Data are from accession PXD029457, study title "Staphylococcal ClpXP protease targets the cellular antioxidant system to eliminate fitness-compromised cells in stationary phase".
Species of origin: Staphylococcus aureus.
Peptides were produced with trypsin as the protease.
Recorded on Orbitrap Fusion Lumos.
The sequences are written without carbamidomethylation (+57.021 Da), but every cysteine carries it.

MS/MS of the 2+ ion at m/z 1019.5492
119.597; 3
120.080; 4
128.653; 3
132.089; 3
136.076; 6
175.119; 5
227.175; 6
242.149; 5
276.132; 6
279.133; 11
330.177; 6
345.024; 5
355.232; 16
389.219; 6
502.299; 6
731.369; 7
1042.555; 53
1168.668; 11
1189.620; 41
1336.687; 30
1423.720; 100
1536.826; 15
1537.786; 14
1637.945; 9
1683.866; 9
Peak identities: 120.08 F immonium, 175.12 y1, 227.18 b2, 242.15 IQ internal, 276.13 QF internal, 355.23 b3, 389.22 IQF internal, 502.30 b4, 731.37 y7, 1042.56 y10, 1189.62 y11, 1336.69 y12, 1423.72 y13, 1683.87 y15
Plausible peptides:
1. LIQFISFFPTISSGPIDR, 90%
Molecular formula: C97H148N22O26
Mass error: -4.7 ppm
Matched intensity: 77%
Bonds covered: 9 of 17
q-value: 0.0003
Observed mass: 2037.084 Da
Residues the ladder does not order: P9-I11, S12-D17